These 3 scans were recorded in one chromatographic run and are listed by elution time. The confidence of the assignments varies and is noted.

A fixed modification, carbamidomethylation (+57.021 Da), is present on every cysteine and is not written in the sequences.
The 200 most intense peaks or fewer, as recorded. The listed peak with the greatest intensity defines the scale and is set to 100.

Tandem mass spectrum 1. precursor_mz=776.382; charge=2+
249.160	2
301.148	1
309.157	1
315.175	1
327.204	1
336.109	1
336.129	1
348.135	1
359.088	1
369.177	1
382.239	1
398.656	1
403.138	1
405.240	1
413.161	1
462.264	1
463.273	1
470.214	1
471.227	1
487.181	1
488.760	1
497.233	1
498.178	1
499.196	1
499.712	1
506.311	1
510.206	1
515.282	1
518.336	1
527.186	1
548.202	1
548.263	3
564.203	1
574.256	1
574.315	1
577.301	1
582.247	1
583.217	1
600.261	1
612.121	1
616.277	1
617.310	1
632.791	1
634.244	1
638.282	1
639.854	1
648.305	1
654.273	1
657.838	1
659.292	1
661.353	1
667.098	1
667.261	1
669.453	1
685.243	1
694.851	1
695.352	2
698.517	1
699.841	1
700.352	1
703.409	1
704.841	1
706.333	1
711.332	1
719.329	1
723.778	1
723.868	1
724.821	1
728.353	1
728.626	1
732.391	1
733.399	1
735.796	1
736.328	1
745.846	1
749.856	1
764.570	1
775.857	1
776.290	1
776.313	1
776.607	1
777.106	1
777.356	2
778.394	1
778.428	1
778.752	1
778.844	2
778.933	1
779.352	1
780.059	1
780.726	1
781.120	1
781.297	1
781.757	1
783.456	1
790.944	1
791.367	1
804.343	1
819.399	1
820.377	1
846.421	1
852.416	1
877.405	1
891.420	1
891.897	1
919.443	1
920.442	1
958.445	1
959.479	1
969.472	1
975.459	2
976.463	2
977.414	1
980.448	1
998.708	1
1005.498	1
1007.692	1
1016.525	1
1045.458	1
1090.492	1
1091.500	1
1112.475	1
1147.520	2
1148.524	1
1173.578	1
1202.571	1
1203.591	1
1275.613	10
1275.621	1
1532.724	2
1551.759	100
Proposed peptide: YLKGDENAISENAK - fairly high
Elemental formula: C66H106N18O25 | Matched intensity: 76% | From protein: Cytochrome-c peroxidase (Amuc_1091, B2UR32) | Residues: 314-327
Fragment annotation: y5 at 548.263 | y6 at 661.353 | y7 at 732.391 | y8 at 846.421 | y9 at 975.459 | y10 at 1090.492 | y11 at 1147.520 | y11++ at 574.256 | y12 at 1275.613 | y13++ at 694.851 | b3 at 405.240 | b4 at 462.264 | b5 at 577.301 | b6 at 706.333 | b7 at 820.377 | b8 at 891.420 | y9-NH3 at 958.445 | b11-H2O at 1202.571 | b12-NH3++ at 659.292 | a2 at 249.160 | p at 1551.759 | y13++ isotope at 695.352 | y9 isotope at 976.463 | y10 isotope at 1091.500 | y11 isotope at 1148.524

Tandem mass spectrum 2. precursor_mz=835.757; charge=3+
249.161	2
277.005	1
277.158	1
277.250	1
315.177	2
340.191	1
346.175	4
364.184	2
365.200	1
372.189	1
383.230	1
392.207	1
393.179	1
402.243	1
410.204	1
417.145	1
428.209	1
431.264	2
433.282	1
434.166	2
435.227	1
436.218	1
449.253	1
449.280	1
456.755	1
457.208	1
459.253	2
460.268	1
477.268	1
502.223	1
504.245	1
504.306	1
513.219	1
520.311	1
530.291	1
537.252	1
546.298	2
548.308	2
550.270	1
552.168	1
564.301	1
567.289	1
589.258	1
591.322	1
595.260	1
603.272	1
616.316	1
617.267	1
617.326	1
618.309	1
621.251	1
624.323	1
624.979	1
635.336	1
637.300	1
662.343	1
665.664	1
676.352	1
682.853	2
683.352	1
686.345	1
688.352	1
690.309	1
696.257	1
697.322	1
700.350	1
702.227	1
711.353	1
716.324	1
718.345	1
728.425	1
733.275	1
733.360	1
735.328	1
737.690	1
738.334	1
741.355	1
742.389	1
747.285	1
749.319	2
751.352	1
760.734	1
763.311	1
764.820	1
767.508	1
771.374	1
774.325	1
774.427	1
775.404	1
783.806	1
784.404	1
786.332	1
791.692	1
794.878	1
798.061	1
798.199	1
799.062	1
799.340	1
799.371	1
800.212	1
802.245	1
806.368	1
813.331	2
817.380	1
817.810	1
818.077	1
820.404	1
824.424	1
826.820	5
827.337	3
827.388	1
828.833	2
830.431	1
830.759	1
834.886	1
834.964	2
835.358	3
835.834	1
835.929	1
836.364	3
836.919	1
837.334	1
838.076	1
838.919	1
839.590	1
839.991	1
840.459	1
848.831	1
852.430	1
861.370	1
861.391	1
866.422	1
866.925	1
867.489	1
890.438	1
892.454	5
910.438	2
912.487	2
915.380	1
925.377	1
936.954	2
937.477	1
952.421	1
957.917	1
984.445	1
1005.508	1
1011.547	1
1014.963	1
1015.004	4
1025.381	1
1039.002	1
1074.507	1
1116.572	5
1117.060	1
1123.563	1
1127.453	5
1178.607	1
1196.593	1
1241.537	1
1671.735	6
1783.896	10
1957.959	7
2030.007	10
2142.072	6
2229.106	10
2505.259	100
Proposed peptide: LYSIASSPNAHPEQVHLCVGAVR - fairly high
Elemental formula: C109H173N33O33S | Matched intensity: 53% | From protein: assimilatory sulfite reductase (NADPH) (Amuc_0631, B2UPJ1) | Residues: 165-187
Fragment annotation: y4 at 402.243 | y7 at 774.427 | y12++ at 682.853 | y16 at 1783.896 | y16++ at 892.454 | y18 at 1957.959 | y19++ at 1015.004 | y20 at 2142.072 | y21 at 2229.106 | y22++ at 1196.593 | y22+++ at 798.061 | b2 at 277.158 | b3 at 364.184 | b4 at 477.268 | b5 at 548.308 | b6 at 635.336 | b16++ at 866.422 | y13-H2O++ at 742.389 | b3-H2O at 346.175 | b4-H2O at 459.253 | b5-H2O at 530.291 | b6-H2O at 617.326 | b11-H2O at 1123.563 | a2 at 249.161 | a5 at 520.311 | p at 2505.259 | y12++ isotope at 683.352 | b16++ isotope at 866.925

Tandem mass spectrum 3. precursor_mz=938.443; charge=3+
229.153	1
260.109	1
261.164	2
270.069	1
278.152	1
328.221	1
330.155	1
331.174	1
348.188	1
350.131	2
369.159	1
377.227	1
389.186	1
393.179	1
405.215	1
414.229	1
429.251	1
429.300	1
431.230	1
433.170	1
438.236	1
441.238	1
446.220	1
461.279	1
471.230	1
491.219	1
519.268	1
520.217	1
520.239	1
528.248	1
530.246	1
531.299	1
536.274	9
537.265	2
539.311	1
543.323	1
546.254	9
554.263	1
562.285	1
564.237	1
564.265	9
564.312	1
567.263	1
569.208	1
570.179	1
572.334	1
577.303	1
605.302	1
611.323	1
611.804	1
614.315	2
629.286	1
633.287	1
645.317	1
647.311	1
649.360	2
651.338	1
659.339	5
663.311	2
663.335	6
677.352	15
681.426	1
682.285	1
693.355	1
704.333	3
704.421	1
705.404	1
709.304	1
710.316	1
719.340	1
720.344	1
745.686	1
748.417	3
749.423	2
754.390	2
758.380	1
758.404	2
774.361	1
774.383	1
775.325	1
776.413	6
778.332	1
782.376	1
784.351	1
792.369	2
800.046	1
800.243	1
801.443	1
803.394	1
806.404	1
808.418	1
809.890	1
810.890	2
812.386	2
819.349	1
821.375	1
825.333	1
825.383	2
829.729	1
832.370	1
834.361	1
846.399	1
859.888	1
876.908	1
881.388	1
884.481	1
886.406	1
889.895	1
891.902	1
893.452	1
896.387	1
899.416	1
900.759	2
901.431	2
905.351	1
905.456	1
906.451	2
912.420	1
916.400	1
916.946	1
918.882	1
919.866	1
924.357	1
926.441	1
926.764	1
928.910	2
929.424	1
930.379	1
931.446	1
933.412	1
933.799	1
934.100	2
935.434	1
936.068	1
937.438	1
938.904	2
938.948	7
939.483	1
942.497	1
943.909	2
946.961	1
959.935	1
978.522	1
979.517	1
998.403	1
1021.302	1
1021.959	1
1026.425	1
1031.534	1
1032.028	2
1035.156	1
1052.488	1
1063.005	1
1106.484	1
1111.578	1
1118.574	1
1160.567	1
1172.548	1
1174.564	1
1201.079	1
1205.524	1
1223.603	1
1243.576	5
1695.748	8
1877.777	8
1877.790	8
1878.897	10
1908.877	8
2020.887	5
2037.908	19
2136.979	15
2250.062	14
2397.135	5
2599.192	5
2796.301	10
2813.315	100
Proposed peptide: LTDSFLVENVEEGCAHAIHNAEVMK - low; LTDSFLVENVEEGCAHALHNAEVMK - very low
Leucine and isoleucine cannot be told apart here.
Fragment annotation for the leading candidate: y2 at 278.152 | y5 at 577.303 | y13++ at 719.340 | y15 at 1695.748 | y17 at 1908.877 | y18 at 2037.908 | y19 at 2136.979 | y20 at 2250.062 | y21 at 2397.135 | y23 at 2599.192 | b5 at 564.265 | b6 at 677.352 | b7 at 776.413 | b8 at 905.456 | b10 at 1118.574 | y18-NH3 at 2020.887 | b5-H2O at 546.254 | b6-H2O at 659.339 | b7-H2O at 758.404 | a5 at 536.274 | a6 at 649.360 | p at 2813.315 | internal DSF at 350.131

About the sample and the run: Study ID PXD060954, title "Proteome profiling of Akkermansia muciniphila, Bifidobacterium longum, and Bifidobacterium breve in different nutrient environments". Organism: Akkermansia muciniphila ATCC BAA-835. The sample: strain: ATCC BAA-835; treatment: monoculture; medium: BHI base medium; material: cell pellet; time: 24 h. Proteolytic enzyme: trypsin. The spectra were recorded on timsTOF Pro.